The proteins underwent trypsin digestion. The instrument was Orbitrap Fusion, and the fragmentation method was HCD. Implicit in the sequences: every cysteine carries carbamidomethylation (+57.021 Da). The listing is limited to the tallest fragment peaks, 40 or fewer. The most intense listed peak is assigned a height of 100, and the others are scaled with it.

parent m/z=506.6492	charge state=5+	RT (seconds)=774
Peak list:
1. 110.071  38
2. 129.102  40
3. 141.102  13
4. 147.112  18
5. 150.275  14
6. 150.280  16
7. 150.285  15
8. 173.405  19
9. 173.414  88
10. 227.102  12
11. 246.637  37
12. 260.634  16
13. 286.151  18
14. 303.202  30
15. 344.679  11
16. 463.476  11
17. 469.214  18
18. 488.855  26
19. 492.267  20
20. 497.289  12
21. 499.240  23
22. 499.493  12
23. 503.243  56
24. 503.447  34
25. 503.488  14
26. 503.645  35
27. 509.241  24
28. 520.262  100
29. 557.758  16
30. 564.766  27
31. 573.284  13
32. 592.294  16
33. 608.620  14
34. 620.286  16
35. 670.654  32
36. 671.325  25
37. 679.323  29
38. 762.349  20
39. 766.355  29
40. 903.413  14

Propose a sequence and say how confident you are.
REPHPAEAEKQQPQHSSSSN[Deamidated]GVK
Match probability: 95%

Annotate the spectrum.
m/z 110.07: imm(H)
m/z 129.10: y1-18
m/z 147.11: y1
m/z 227.10: int. EP
m/z 260.63: b4^2
m/z 286.15: b2
m/z 303.20: y3
m/z 344.68: b6^2
m/z 492.27: a4
m/z 503.24: precursor-17^5
m/z 503.45: precursor-17^5 M+1
m/z 503.65: precursor-17^5 M+2
m/z 509.24: b9^2
m/z 520.26: b4
m/z 564.77: y11^2
m/z 573.28: b10^2
m/z 592.29: y6
m/z 620.29: y12-17^2
m/z 670.65: y19^3
m/z 671.33: b6-17
m/z 679.32: y7
m/z 766.36: y8
m/z 903.41: y9

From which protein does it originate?
Myelin expression factor 2 (MYEF2, Q9P2K5), residues 31 to 53.